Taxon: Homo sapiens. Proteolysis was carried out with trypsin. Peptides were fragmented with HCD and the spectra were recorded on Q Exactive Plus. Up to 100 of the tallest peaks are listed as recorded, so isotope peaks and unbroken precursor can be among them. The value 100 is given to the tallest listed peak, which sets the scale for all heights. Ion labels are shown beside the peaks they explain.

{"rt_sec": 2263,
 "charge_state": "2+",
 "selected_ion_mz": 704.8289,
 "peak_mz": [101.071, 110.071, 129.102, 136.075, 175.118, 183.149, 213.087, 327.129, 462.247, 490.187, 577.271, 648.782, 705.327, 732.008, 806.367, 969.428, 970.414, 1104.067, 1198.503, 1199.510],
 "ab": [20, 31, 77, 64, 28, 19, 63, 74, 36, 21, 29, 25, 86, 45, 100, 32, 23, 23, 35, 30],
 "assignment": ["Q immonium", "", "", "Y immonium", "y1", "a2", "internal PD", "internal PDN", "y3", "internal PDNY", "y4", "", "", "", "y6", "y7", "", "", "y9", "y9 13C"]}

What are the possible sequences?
{"LPDNYTQDTWR": "99%"}

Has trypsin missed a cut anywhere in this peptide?
Count: 0.

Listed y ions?
y1, y3, y4, y6, y7 and y9.